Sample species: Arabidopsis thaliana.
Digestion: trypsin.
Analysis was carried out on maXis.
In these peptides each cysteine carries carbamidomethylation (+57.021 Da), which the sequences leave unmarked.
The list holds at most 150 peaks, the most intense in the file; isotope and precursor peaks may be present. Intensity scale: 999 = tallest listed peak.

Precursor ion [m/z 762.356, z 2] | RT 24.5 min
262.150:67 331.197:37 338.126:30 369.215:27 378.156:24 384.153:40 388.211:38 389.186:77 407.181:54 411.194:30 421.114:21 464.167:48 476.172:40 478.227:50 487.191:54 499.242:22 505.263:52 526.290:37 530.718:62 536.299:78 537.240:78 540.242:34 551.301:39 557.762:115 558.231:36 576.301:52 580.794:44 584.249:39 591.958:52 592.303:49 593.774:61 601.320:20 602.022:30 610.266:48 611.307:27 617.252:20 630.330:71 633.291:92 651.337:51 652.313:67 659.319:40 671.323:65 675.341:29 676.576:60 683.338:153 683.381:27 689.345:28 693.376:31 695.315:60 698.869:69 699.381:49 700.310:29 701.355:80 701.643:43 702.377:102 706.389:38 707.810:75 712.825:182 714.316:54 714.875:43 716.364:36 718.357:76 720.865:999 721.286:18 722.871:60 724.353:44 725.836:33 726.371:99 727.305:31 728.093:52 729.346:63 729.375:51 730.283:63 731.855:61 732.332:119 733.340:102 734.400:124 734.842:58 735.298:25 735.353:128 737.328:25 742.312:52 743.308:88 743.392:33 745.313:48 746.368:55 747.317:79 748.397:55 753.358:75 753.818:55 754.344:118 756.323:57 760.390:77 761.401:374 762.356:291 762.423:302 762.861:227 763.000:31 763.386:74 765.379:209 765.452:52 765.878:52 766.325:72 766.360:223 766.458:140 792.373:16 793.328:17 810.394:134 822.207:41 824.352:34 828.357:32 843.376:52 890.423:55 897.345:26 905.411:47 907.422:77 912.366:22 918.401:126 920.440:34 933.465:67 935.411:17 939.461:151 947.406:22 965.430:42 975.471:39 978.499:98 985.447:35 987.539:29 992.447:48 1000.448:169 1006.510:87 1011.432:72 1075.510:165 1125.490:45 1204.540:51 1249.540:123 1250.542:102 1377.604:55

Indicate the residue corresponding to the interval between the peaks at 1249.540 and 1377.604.
Measured gap 128.064 versus residue mass 128.059: a match to glutamine (Q).

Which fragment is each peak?
505.263: y4, 810.394: y7, 1075.510: y9, 1204.540: y10, 712.825: y12^2+, 714.316: b6, 918.401: b8, 1249.540: b11, 1377.604: b12, 735.353: y6-H2O, 792.373: y7-H2O, 920.440: y8-H2O, 593.774: y10-H2O^2+, 753.358: parent-H2O^2+, 762.356: parent^2+, 762.861: parent^2+ 13C, 1250.542: b11 13C

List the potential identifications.
1. VGYEHQGFTTEQK, probability 0.99

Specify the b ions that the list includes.
b6, b8, b11 and b12.

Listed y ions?
y4, y7, y9, y10 and y12.

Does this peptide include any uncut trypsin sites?
It has none.